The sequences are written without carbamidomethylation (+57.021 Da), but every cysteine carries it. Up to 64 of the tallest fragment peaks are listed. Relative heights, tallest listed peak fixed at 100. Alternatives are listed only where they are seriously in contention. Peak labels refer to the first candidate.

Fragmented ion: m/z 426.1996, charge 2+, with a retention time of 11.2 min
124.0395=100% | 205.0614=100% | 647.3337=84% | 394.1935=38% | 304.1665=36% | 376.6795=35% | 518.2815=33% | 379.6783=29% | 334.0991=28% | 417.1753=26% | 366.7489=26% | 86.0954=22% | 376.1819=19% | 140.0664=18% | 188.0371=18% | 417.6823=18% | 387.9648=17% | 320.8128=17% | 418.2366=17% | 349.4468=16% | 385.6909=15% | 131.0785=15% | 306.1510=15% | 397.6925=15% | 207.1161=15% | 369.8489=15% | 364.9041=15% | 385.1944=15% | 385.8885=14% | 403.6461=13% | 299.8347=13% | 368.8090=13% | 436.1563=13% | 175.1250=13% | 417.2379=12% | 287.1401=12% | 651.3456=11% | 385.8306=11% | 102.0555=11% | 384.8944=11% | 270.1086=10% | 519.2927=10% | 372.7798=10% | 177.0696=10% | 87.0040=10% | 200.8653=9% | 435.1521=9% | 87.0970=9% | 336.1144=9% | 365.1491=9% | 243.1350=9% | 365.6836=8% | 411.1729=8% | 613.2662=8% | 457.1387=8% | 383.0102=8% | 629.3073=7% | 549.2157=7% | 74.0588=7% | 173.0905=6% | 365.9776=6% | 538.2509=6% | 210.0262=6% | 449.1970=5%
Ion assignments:
304.1665  y2 +ER
417.2379  y3 +L
647.3337  y5 +ET
397.6925  y6(2+) +M[+15.9949]
205.0614  b2 +GM[+15.9949]
435.1521  b4 +ET
287.1401  y2-NH3
270.1086  b3-CH4SO
177.0696  a2
417.6823  p-NH3(2+)
74.0588  imm(T)
86.0954  imm(L/I)
102.0555  imm(E)
Ranking:
1) GM[+15.9949]ETLER, 0.90
Modifications: oxidation on M2
Monoisotopic mass: 850.3855 Da
Matched intensity: 30%
Organism: Haloferax mediterranei
Residues the ladder does not order: E3-T4, E6-R7

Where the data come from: The biological material was derived from Haloferax mediterranei ATCC 33500. Membrane pellet solubilised with Triton X-100, enriched by DEAE-Sepharose then Q-Sepharose; TCA precipitation, reduction, alkylation, trypsin in-solution digestion, C18 desalting; Agilent 1290 LC with AdvanceBio peptide mapping column, 6550 QTOF, positive ESI, Auto MS/MS top 20. The sample: strain: R-4 (ATCC 33500); material: membrane fraction (detergent micelles); genotype: wild type; treatment: anaerobic with 50 mM nitrate (denitrifying); time: 6 days anaerobic incubation; medium: 20% salt water with 0.5% yeast extract; extract: Triton X-100 solubilised membrane proteins; method: reversed-phase peptide LC, positive ESI QTOF, Auto MS/MS. The protease here was trypsin. Precursors were fragmented using CID.